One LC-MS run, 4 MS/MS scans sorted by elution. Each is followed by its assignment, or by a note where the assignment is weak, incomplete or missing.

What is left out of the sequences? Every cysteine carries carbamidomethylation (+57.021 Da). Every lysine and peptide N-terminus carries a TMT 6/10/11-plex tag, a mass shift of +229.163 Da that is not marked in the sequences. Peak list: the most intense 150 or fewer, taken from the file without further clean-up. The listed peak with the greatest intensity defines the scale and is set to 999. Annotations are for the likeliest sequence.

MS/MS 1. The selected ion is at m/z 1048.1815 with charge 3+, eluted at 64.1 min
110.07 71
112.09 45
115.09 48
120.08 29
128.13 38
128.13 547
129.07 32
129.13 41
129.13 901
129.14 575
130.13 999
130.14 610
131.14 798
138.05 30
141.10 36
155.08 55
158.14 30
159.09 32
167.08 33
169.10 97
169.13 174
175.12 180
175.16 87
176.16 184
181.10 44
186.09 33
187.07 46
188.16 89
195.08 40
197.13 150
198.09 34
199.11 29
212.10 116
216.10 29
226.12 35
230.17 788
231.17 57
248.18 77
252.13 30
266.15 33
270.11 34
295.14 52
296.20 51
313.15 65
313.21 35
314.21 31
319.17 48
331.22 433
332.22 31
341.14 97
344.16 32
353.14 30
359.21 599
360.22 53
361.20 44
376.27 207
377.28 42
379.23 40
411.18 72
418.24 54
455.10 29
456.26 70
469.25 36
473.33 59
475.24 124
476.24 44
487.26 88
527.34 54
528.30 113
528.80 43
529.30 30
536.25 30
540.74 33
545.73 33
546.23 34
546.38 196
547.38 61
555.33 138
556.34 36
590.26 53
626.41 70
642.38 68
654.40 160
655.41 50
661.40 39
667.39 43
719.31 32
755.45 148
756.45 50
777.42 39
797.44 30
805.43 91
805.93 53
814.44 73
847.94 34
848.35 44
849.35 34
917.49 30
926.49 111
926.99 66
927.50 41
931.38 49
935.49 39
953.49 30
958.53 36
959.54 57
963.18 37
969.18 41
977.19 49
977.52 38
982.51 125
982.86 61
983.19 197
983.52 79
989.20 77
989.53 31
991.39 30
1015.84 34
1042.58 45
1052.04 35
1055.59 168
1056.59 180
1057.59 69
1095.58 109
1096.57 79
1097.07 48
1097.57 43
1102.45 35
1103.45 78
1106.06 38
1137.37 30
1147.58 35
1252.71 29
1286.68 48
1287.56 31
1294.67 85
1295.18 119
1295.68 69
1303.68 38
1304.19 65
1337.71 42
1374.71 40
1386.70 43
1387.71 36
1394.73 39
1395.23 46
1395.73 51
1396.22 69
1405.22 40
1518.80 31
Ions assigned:
ion	m/z
y1 +R	175.12
y3 +GS	319.17
y4 +V	418.24
b1 +E	359.21
b2 +P	456.26
b3 +V	555.33
b4 +V	654.40
b5 +T	755.45
b8 +PQD	1095.58
b10 +LE	1337.71
b11 +G	1394.73
y5-98	487.26
a1	331.22
a3	527.34
a4	626.41
internal-GPG	212.10
internal-PVV	296.20
internal-PQD	341.14
imm. R-17	112.09
whole tag	230.17
reporter	128.13
reporter	128.13
reporter	129.13
reporter	129.13
reporter	129.14
reporter	130.13
reporter	130.14
reporter	131.14
whole tag iso1	231.17
a1 iso1	332.22
b1 iso1	360.22
b3 iso1	556.34
b4 iso1	655.41
b5 iso1	756.45
b11 iso1	1395.73
Peptide call: EPVVTPQDLEGPGRAES[Phospho]KES[Phospho]VGSR
How sure: firm

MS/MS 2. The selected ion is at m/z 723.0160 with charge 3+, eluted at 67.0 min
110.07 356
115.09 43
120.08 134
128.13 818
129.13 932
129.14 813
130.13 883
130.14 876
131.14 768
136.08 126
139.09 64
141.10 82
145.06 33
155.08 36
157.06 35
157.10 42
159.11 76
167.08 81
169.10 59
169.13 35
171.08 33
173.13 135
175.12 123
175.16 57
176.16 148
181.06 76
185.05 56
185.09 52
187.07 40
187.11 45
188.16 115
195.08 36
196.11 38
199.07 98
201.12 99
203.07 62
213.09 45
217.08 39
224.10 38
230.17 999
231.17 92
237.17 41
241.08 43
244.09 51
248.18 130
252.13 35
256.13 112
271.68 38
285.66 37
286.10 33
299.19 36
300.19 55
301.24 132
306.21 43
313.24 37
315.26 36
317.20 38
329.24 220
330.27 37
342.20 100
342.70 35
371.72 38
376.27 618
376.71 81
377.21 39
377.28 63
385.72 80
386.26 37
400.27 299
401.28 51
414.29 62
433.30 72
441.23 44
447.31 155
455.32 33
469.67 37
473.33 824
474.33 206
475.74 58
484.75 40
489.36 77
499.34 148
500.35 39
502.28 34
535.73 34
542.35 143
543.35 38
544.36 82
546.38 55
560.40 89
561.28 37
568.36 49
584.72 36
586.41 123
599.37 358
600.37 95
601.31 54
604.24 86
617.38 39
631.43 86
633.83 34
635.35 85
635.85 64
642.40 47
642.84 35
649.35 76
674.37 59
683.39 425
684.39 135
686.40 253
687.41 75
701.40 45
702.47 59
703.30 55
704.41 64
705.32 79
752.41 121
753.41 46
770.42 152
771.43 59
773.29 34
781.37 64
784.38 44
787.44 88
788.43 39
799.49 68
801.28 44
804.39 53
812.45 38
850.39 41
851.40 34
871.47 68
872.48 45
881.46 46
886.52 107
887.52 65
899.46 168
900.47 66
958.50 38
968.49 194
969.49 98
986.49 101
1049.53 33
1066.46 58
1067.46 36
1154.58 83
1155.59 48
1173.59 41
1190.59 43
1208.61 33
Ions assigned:
ion	m/z
y1 +K	376.27
y2 +P	473.33
y2^2	237.17
y5 +SGS[Phospho]	784.38
b1 +V	329.24
b2 +A	400.27
b3 +V	499.34
b5 +S[Phospho]D	781.37
y2-18	455.32
y3-98	542.35
y3-98^2	271.68
y4-98	599.37
y4-98^2	300.19
y5-98	686.40
y6-98	799.49
y7-98	886.52
b4-98	568.36
b5-98	683.39
b6-98	770.42
b6-18	850.39
b7-98	899.46
b8-98	986.49
b8-18	1066.46
a1	301.24
whole tag	230.17
reporter	128.13
reporter	129.13
reporter	129.14
reporter	130.13
reporter	130.14
reporter	131.14
whole tag iso1	231.17
y1 iso1	377.28
b2 iso1	401.28
y2 iso1	474.33
b3 iso1	500.35
y3-98 iso1	543.35
y4-98 iso1	600.37
b5-98 iso1	684.39
y5-98 iso1	687.41
b6-98 iso1	771.43
y7-98 iso1	887.52
b7-98 iso1	900.47
b8-18 iso1	1067.46
Peptide call: VAVS[Phospho]DSESVSLSGS[Phospho]PK
How sure: firm

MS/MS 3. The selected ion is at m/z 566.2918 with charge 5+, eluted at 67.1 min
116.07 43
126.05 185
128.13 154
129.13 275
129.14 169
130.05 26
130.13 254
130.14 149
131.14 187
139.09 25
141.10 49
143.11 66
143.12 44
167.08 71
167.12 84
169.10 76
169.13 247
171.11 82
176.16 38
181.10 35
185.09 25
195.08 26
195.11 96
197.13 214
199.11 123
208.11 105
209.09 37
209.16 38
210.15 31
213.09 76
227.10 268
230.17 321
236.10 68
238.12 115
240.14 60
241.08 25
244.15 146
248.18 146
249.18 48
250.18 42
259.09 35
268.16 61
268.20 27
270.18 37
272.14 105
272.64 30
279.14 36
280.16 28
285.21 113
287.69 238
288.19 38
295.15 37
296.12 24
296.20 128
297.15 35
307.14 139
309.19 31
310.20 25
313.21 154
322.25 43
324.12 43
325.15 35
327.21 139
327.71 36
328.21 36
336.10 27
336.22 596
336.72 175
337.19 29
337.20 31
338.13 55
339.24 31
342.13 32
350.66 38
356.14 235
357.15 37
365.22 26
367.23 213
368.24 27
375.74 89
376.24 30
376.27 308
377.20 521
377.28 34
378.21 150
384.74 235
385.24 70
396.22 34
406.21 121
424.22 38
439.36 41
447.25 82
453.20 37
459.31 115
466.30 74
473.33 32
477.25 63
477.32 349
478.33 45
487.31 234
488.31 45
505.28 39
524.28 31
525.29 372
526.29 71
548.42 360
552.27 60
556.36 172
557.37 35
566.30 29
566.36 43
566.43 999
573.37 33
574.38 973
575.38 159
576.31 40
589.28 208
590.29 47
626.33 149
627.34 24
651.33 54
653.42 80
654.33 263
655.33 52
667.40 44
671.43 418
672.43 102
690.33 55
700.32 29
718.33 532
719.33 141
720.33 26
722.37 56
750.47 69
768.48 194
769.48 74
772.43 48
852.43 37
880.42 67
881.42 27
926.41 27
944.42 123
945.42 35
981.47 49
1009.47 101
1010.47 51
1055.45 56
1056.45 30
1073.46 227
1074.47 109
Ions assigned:
ion	m/z
y1 +K	376.27
y2 +T	477.32
y3 +P	574.38
y3^2	287.69
y4 +P	671.43
y4^2	336.22
y5 +P	768.48
y5^2	384.74
b1 +M[Oxidation]	377.20
b3 +PD	589.28
b4 +E	718.33
b6 +PE	944.42
b7 +E	1073.46
y2-18	459.31
y3-18	556.36
y4-18	653.42
y4-18^2	327.21
y5-18	750.47
y5-18^2	375.74
b3-64	525.29
b4-64	654.33
b4-18	700.32
b6-64	880.42
b6-18	926.41
b7-64	1009.47
b7-18	1055.45
a4	690.33
internal-PA-28	141.10
internal-VA-28	143.12
internal-PP-28	167.12
internal-PA	169.10
internal-PV-28	169.13
internal-VA	171.11
internal-PT-18	181.10
internal-PD-28	185.09
internal-PP	195.11
internal-PV	197.13
internal-PT	199.11
internal-EP-18	209.09
internal-PD	213.09
internal-EP	227.10
internal-EE-18	241.08
internal-EE	259.09
internal-PAV	268.16
internal-VVA	270.18
internal-PVV	296.20
internal-PDE-18	324.12
internal-S[Phospho]PA	336.10
internal-EPE-18	338.13
internal-PDE	342.13
internal-EPE	356.14
internal-PAVP	365.22
internal-PVVA	367.23
internal-PEEP	453.20
internal-PVVAV	466.30
internal-PEEPV	552.27
internal-PEEPVV	651.33
whole tag	230.17
reporter	128.13
reporter	129.13
reporter	129.14
reporter	130.13
reporter	130.14
reporter	131.14
y3^2 iso1	288.19
y4-18^2 iso1	327.71
y4^2 iso1	336.72
internal-EPE iso1	357.15
internal-PVVA iso1	368.24
y5-18^2 iso1	376.24
y1 iso1	377.28
b1 iso1	378.21
y5^2 iso1	385.24
y2 iso1	478.33
b3-64 iso1	526.29
y3-18 iso1	557.37
y3 iso1	575.38
b3 iso1	590.29
b4-64 iso1	655.33
y4 iso1	672.43
b4 iso1	719.33
b4 iso2	720.33
y5 iso1	769.48
b6-64 iso1	881.42
b6 iso1	945.42
b7-64 iso1	1010.47
b7-18 iso1	1056.45
b7 iso1	1074.47
Peptide call: M[Oxidation]PDEPEEPVVAVSS[Phospho]PAVPPPTK
How sure: fair
Could also be: M[Oxidation]PDEPEEPVVAVS[Phospho]SPAVPPPTK - speculative
Localization is not certain.

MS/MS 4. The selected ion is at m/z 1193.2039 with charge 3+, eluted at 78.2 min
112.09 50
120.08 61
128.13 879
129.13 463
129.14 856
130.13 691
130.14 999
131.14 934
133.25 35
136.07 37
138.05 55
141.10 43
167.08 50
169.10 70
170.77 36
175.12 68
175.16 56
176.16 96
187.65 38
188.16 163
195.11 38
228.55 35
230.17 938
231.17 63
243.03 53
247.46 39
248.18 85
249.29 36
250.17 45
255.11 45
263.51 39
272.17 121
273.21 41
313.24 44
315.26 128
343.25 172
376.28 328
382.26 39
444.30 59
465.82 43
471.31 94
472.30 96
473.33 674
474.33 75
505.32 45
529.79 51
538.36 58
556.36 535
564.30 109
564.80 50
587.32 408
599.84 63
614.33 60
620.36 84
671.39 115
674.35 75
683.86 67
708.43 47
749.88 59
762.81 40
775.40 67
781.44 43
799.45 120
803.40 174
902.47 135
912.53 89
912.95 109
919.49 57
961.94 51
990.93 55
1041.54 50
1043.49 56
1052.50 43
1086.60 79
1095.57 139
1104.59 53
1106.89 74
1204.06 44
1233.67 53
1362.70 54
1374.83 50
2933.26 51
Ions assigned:
ion	m/z
y1 +K	376.28
y2 +P	473.33
y3 +M[Oxidation]	620.36
b1 +L	343.25
b2 +E	472.30
b3 +D	587.32
b4 +S	674.35
b5 +E	803.40
b6 +V	902.47
b7^2 +R	529.79
y3-64	556.36
y4-64	671.39
y5-64	799.45
y6-64	912.53
y8-64	1086.60
y9-64	1233.67
b7-17	1041.54
b8-98^2	564.30
b12-98^2	749.88
b15-98^2	961.94
a1	315.26
a2	444.30
a5	775.40
imm. R-17	112.09
imm. F	120.08
whole tag	230.17
reporter	128.13
reporter	129.13
reporter	129.14
reporter	130.13
reporter	130.14
reporter	131.14
whole tag iso1	231.17
y2 iso1	474.33
b8-98^2 iso1	564.80
Peptide call: LEDSEVRS[Phospho]VASNQS[Phospho]EMEFSSLQDM[Oxidation]PK
How sure: tentative
Could also be: LEDSEVRS[Phospho]VASNQSEMEFSS[Phospho]LQDM[Oxidation]PK - speculative; LEDSEVRS[Phospho]VASNQSEMEFS[Phospho]SLQDM[Oxidation]PK - speculative; LEDSEVRSVAS[Phospho]NQS[Phospho]EMEFSSLQDM[Oxidation]PK - speculative
Localization is not certain.

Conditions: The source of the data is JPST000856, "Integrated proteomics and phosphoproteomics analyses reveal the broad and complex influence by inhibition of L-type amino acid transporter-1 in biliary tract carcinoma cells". Species: Homo sapiens. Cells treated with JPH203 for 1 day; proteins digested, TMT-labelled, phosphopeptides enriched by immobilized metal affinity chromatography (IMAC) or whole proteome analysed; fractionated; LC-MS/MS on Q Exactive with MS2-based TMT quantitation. The sample: strain: KKU-100; material: biliary tract cancer cells; extract: IMAC phosphopeptide enrichment. Enzyme: trypsin. Measured on Q Exactive.